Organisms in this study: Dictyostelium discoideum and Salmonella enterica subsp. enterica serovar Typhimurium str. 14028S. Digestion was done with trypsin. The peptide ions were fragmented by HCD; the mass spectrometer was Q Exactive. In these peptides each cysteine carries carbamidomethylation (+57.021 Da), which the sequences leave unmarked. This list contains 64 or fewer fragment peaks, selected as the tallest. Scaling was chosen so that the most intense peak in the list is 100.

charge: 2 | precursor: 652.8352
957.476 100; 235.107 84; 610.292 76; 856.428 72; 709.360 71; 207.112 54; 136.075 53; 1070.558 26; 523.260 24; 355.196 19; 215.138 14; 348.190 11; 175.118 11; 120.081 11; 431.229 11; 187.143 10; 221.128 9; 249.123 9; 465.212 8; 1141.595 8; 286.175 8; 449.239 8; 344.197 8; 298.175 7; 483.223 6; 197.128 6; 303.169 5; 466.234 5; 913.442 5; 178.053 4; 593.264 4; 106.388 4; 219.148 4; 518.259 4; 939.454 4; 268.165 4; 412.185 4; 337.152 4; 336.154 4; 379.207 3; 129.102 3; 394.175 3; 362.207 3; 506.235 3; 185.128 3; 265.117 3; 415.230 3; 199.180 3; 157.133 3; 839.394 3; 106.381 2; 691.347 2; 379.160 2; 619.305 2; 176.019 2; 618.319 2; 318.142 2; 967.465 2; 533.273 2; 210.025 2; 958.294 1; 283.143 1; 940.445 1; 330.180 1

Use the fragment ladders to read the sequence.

At charge 2+, a precursor m/z of 652.8352 gives a neutral mass of 1303.656 Da.

With water plus a proton (19.018) as the starting point, the y ladder from the C-terminus reads:
y1 175.118: +156.100 = R
y3 379.207: +204.089 = a gap that may be F + G (this step gives no order)
y4 466.234: +87.027 = S
y5 523.260: +57.026 = G
y6 610.292: +87.032 = S
y7 709.360: +99.068 = V
y8 856.428: +147.068 = F
y9 957.476: +101.048 = T
y10 1070.558: +113.082 = L/I
y11 1141.595: +71.037 = A
From the final y ion to the whole peptide (MH+): 163.07 = Y

b series, N-terminal end first, starting from the mass of a proton (1.007):
b2 235.107: +234.100 = a gap that may be A + Y, or F + S, or H + P (this step gives no order)
b3 348.190: +113.083 = L/I
b4 449.239: +101.049 = T

So far the sequence reads YALTFVSGS[204.089 Da]R, with masses in place of the unread parts. L stands for leucine or isoleucine, which have the same mass.

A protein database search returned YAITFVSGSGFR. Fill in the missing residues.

GF accounts for the 204.089 gap (calc. 204.090).
Its calculated mass is 1303.656 Da, and the precursor gives 1303.656.

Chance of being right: 0.99
Fragment ions:
957.48 y9
235.11 b2
610.29 y6
856.43 y8
709.36 y7
207.11 a2
136.08 imm. Y
1070.56 y10
523.26 y5
215.14 internal-IT
348.19 b3
175.12 y1
120.08 imm. F
431.23 b4-H2O
187.14 internal-IT-CO
221.13 internal-TF-CO
249.12 internal-TF
1141.60 y11
286.18 internal-AIT
449.24 b4
344.20 internal-ITF-H2O
197.13 internal-IT-H2O
466.23 y4
593.26 y6-NH3
268.17 internal-AIT-H2O
379.21 y3
362.21 internal-ITF
506.24 y5-NH3
185.13 internal-AI
157.13 internal-AI-CO
839.39 y8-NH3
691.35 y7-H2O
940.45 y9-NH3
330.18 b3-H2O